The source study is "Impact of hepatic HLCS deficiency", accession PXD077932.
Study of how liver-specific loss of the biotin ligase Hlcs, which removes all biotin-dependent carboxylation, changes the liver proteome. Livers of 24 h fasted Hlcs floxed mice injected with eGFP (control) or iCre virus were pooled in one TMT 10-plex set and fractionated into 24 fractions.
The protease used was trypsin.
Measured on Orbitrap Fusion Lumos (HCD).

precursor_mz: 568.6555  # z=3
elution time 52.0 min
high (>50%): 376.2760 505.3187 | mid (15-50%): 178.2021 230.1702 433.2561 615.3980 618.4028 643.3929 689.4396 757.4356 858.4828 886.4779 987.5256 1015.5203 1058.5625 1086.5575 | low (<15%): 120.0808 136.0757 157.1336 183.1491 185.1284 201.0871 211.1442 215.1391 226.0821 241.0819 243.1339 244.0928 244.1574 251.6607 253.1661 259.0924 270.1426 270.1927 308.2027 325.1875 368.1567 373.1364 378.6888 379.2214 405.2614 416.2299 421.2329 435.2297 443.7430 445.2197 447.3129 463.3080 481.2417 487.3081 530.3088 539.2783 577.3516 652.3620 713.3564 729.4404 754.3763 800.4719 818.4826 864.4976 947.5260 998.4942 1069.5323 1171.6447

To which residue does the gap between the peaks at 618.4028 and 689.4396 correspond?
Gap: 71.0368 | Match: alanine (A) | Residue mass: 71.0371

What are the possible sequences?
* LRYPINEEALEK(+229.16) | 99%

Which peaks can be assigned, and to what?
505.32 [y2]; 376.28 [y1]; 618.40 [y3]; 1015.52 [b8]; 689.44 [y4]; 757.44 [b6]; 886.48 [b7]; 643.39 [b5]; 987.53 [a8]; 615.40 [a5]; 1058.56 [a9]; 230.17 [whole tag]; 858.48 [a7]; 1086.56 [b9]; 433.26 [b3]; 487.31 [y2-H2O]; 253.17 [y2 2+]; 270.19 [b2]; 818.48 [y5]; 244.09 [int NE]; 443.74 [b7 2+]; 136.08 [imm. Y]; 998.49 [b8-NH3]; 183.15 [int PI-CO]; 729.44 [a6]; 157.13 [int AL-CO]; 241.08 [int EE-H2O]; 215.14 [int LE-CO]; 226.08 [int NE-H2O]; 259.09 [int EE]; 416.23 [b3-NH3]; 800.47 [y5-H2O]; 244.16 [y2-H2O 2+]; 325.19 [int PIN]; 379.22 [b6 2+]; 211.14 [int PI]; 373.14 [int NEE]; 530.31 [b4]; 435.23 [b7-NH3 2+]; 1069.53 [b9-NH3]; 201.09 [int EA]; 405.26 [a3]; 243.13 [int LE]; 947.53 [y6]; 185.13 [int AL]

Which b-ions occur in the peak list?
b2, b3, b4, b5, b6, b7, b8 and b9.

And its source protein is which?
1-phosphatidylinositol 4,5-bisphosphate phosphodiesterase gamma-1 (Plcg1, Q62077), residues 752 to 763.